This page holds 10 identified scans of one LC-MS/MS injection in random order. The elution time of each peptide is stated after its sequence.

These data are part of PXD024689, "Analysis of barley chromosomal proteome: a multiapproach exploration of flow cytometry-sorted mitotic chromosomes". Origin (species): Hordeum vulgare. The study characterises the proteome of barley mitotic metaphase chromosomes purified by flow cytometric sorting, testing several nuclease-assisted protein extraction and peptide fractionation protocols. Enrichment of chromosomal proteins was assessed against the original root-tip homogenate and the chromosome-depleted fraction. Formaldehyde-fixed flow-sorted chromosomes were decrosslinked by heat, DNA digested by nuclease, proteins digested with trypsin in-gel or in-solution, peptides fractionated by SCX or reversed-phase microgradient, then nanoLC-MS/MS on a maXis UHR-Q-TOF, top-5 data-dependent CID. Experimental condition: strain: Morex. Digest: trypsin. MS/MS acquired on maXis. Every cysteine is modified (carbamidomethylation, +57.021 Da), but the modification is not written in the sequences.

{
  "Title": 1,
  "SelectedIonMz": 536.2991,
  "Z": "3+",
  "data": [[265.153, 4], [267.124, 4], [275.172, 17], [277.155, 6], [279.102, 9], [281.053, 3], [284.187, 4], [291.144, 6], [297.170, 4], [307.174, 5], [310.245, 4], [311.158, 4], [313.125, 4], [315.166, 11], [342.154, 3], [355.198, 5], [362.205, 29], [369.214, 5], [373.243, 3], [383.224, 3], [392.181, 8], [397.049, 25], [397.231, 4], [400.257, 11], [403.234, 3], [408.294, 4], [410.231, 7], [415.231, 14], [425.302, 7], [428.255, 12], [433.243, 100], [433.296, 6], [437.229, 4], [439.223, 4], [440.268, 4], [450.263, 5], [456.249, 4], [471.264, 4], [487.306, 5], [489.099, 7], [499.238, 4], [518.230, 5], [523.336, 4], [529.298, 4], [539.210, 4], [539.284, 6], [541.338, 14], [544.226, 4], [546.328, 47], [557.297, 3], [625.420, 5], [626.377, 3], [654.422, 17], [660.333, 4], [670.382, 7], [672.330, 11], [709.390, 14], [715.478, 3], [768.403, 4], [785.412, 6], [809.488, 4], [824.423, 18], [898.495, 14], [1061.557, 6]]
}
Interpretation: ILKADIEDYLASGAK 0.99
Ion assignments: y3 at 275.172; y4 at 362.205; y5 at 433.243; y6 at 546.328; y7 at 709.390; y7++ at 355.198; y8 at 824.423; b5 at 541.338; b6 at 654.422; b8 at 898.495; b9 at 1061.557; y5-H2O at 415.231; y6-NH3 at 529.298; y6-NH3++ at 265.153; b4-H2O at 408.294; YL internal at 277.155; KAD internal at 315.166; DYL internal at 392.181; LKAD internal at 428.255
Eluted at 44.8 min

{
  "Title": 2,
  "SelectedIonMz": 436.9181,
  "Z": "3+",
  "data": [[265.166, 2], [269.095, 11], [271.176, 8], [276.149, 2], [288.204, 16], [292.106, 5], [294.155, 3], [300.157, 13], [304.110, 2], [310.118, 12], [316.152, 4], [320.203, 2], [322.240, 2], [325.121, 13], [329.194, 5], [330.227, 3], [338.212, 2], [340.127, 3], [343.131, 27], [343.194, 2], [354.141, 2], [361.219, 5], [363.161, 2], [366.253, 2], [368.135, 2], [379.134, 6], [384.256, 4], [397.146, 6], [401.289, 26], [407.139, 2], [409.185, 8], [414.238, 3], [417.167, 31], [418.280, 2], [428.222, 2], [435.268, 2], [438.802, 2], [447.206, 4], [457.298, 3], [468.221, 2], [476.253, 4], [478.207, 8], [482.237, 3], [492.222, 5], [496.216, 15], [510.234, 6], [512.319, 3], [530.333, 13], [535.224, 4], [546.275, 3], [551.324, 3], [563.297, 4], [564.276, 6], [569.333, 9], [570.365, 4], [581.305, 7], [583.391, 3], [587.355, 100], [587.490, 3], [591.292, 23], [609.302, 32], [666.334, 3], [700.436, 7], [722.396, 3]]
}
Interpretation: VGHDSLIGEIIR 0.99
Ion assignments: y2 at 288.204; y3 at 401.289; y4 at 530.333; y5 at 587.355; y6 at 700.436; b3 at 294.155; b4 at 409.185; b5 at 496.216; b6 at 609.302; y2-NH3 at 271.176; y4-H2O at 512.319; b3-H2O at 276.149; b5-H2O at 478.207; b6-H2O at 591.292; a5 at 468.221; a6 at 581.305; IGE internal at 300.157; GHD internal at 310.118; DSL internal at 316.152; HDS internal at 340.127; GHDS internal at 397.146
Eluted at 45.0 min

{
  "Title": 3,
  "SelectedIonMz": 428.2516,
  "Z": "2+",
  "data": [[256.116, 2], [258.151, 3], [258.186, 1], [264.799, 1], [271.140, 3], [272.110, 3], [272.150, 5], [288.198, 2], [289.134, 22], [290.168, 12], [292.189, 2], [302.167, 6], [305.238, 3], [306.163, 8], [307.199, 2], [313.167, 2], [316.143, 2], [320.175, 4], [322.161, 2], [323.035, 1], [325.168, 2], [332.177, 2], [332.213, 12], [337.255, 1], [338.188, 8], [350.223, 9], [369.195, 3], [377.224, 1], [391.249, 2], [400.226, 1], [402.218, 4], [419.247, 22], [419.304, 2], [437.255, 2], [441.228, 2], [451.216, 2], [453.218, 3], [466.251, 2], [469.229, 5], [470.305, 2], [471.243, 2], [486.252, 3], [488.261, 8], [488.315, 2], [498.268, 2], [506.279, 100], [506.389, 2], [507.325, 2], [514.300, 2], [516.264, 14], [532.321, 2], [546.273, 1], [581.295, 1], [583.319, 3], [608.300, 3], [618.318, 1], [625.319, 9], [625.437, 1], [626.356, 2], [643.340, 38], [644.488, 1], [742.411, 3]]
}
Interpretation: LVHSIMR 0.99
Ion assignments: y2 at 306.163; y3 at 419.247; y4 at 506.279; y5 at 643.340; y6 at 742.411; b3 at 350.223; b4 at 437.255; y2-NH3 at 289.134; y3-NH3 at 402.218; y5-H2O++ at 313.167; b3-H2O at 332.213; HSI-H2O internal at 320.175; HSI internal at 338.188; HSIM internal at 469.229
Eluted at 8.9 min

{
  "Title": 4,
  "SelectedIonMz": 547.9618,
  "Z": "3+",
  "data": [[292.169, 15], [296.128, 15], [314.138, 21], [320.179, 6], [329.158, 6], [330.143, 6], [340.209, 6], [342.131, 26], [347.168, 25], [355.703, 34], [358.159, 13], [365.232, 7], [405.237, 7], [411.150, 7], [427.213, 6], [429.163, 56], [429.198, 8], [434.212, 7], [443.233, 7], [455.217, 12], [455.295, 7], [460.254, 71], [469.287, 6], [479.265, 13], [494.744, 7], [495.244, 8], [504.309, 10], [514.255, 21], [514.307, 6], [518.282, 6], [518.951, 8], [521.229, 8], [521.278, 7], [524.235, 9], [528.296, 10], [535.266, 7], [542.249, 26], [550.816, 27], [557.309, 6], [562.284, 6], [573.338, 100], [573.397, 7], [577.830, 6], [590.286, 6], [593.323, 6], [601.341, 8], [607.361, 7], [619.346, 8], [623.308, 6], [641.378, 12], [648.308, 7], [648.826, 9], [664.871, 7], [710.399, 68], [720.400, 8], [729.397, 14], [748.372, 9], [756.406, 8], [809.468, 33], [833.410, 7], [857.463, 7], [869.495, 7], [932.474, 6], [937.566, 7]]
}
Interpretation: SPEDIYKVHLIDGR 0.99
Ion assignments: y3 at 347.168; y4 at 460.254; y5 at 573.338; y6 at 710.399; y6++ at 355.703; y7 at 809.468; y7++ at 405.237; y8 at 937.566; y8++ at 469.287; y9++ at 550.816; y10++ at 607.361; y11++ at 664.871; y12++ at 729.397; y13+++ at 518.951; b3 at 314.138; b4 at 429.163; b5 at 542.249; b7 at 833.410; b8 at 932.474; b9++ at 535.266; y3-H2O at 329.158; y3-NH3 at 330.143; y4-NH3 at 443.233; y12-H2O++ at 720.400; b3-H2O at 296.128; b4-H2O at 411.150; b5-H2O at 524.235; a5 at 514.255; YK internal at 292.169; PED internal at 342.131; KVH internal at 365.232; PEDI internal at 455.217; HLID internal at 479.265; EDIY internal at 521.229; YKVH internal at 528.296
Eluted at 33.9 min

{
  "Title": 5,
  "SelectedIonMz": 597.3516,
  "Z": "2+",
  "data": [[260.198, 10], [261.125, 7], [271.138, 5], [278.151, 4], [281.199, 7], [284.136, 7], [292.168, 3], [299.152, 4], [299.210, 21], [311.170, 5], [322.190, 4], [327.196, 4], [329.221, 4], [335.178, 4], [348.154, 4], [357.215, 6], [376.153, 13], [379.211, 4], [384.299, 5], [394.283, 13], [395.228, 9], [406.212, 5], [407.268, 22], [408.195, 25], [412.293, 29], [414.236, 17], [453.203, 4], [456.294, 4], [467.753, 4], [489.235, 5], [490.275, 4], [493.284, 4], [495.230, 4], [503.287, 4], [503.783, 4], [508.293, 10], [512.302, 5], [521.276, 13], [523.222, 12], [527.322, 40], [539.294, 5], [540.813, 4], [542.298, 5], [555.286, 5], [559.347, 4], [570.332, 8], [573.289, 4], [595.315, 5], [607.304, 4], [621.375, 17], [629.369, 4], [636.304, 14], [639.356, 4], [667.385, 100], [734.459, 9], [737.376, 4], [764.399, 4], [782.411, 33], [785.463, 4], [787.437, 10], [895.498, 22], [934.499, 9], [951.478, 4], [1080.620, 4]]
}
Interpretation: LGKIDPYFLK 0.90
Ion assignments: y2 at 260.198; y3 at 407.268; y4 at 570.332; y5 at 667.385; y6 at 782.411; y7 at 895.498; y8++ at 512.302; y9 at 1080.620; y9++ at 540.813; b3 at 299.210; b4 at 412.293; b5 at 527.322; b7 at 787.437; b8 at 934.499; b8++ at 467.753; y6-H2O at 764.399; y8-H2O++ at 503.287; y8-NH3++ at 503.783; b3-H2O at 281.199; b4-H2O at 394.283; a4 at 384.299; PY internal at 261.125; KID internal at 357.215; DPY internal at 376.153; PYF internal at 408.195; GKID internal at 414.236; IDPY internal at 489.235; PYFL internal at 521.276; DPYF internal at 523.222
Likely interfering peptide: SDEKLLSVFR, charge 2, m/z 597.34; its peaks: y2 at 322.190; y4 at 508.293; b5 at 573.289; y5 at 621.375; y6 at 734.459
Eluted at 41.4 min

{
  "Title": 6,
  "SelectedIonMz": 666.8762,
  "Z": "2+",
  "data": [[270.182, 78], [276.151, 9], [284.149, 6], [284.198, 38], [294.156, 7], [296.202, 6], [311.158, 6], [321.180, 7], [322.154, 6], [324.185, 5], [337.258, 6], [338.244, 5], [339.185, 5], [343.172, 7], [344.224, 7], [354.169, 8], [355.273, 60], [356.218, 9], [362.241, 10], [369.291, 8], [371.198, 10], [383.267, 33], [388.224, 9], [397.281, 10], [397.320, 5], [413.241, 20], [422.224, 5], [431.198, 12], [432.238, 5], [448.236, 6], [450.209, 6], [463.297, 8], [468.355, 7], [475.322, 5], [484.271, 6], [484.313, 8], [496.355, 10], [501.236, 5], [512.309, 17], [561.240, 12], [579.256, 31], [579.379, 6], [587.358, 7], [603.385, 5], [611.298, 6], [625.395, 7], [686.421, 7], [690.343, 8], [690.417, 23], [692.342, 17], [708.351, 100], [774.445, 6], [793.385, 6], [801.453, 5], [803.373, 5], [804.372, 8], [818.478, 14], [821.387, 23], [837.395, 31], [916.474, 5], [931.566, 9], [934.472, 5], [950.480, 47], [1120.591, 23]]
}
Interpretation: VIGILEPYSWR 0.99
Ion assignments: y3 at 448.236; y4 at 611.298; y5 at 708.351; y6 at 837.395; y7 at 950.480; y9 at 1120.591; b3 at 270.182; b4 at 383.267; b5 at 496.355; b6 at 625.395; y5-H2O at 690.343; a4 at 355.273; a5 at 468.355; IGI internal at 284.198; ILE internal at 356.218; IGIL internal at 397.281; GILE internal at 413.241
Eluted at 54.1 min

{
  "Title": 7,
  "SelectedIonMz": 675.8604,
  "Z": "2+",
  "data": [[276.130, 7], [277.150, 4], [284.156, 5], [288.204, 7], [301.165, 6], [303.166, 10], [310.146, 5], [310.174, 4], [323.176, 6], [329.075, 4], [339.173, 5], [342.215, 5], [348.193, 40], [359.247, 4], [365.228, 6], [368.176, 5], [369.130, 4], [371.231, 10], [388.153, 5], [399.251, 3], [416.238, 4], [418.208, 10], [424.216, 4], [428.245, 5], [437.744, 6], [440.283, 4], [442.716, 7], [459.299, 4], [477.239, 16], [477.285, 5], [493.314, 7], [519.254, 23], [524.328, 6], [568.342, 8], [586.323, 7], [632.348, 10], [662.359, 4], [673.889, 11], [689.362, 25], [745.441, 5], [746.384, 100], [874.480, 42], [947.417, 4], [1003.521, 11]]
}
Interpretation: SFLEKGGLTNER 0.99
Ion assignments: y3 at 418.208; y4 at 519.254; y5 at 632.348; y6 at 689.362; y7 at 746.384; y8 at 874.480; y8++ at 437.744; y9 at 1003.521; b3 at 348.193; b4 at 477.239; b6 at 662.359; LEK internal at 371.231
Eluted at 19.1 min

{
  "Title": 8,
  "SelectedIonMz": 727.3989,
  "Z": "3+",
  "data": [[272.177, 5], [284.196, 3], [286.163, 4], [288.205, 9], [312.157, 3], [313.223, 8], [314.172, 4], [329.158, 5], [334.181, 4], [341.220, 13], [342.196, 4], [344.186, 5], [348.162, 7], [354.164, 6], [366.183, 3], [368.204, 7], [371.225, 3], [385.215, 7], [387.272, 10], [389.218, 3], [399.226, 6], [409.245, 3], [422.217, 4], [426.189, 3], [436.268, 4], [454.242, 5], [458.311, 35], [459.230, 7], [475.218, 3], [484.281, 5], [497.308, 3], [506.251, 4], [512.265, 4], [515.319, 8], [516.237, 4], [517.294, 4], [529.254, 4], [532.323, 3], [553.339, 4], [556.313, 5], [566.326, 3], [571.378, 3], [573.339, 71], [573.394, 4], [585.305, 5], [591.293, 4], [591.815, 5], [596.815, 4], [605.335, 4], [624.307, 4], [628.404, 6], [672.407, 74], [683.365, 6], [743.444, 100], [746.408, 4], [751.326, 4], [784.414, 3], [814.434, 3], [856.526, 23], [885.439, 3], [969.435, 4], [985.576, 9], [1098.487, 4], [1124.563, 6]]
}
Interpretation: ILSQDKEYFAELAVDAVLR 0.99
Ion assignments: y2 at 288.205; y3 at 387.272; y4 at 458.311; y5 at 573.339; y6 at 672.407; y7 at 743.444; y8 at 856.526; y9 at 985.576; b7 at 814.434; b9 at 1124.563; y5-NH3 at 556.313; y9-H2O++ at 484.281; LAV internal at 284.196; AEL internal at 314.172; LAVD internal at 399.226
Eluted at 59.7 min

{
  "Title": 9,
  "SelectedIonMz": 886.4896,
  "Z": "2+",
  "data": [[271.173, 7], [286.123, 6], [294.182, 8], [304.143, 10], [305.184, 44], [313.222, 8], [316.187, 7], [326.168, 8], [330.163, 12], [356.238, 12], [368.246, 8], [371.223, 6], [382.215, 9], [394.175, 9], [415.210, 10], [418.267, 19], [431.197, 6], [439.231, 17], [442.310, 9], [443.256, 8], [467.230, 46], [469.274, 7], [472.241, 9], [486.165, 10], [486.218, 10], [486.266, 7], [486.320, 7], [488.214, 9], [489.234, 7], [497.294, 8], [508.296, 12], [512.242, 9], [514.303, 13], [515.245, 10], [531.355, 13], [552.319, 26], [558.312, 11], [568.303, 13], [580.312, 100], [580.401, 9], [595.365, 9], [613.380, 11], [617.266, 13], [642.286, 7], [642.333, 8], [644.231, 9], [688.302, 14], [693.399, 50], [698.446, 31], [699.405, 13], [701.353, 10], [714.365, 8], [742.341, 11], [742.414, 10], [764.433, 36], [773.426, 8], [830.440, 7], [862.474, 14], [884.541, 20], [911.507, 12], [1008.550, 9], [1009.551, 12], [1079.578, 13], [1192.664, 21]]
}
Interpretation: TIDHILAFSQDIISAK 0.99
Ion assignments: y3 at 305.184; y4 at 418.267; y5 at 531.355; y9 at 1008.550; y10 at 1079.578; y11 at 1192.664; b3 at 330.163; b4 at 467.230; b5 at 580.312; b6 at 693.399; b7 at 764.433; b8 at 911.507; a4 at 439.231; a5 at 552.319
Eluted at 53.4 min

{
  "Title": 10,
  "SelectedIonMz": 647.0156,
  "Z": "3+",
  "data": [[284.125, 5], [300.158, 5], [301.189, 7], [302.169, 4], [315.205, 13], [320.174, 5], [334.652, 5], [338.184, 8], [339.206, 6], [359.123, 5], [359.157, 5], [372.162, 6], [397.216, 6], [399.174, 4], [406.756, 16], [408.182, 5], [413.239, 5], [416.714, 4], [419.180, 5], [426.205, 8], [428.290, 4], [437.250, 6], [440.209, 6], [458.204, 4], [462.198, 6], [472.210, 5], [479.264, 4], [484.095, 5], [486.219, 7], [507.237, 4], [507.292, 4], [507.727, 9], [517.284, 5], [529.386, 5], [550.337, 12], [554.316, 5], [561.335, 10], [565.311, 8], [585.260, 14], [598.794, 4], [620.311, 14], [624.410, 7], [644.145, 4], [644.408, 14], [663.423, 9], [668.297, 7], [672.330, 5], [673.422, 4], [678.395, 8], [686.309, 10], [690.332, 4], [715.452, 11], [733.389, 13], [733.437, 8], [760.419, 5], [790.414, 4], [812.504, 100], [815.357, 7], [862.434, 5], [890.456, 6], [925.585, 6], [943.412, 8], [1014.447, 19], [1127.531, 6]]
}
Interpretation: HWNFTEQALPADLIKR 0.99
Ion assignments: y4 at 529.386; y5 at 644.408; y6 at 715.452; y7 at 812.504; y7++ at 406.756; y8 at 925.585; b4 at 585.260; b5 at 686.309; b6 at 815.357; b6++ at 408.182; b7 at 943.412; b7++ at 472.210; b8 at 1014.447; b8++ at 507.727; b9 at 1127.531; b4-H2O++ at 284.125; b5-H2O at 668.297; b5-H2O++ at 334.652; b6-H2O++ at 399.174; ADL internal at 300.158; TEQ internal at 359.157; ADLI internal at 413.239
Eluted at 47.7 min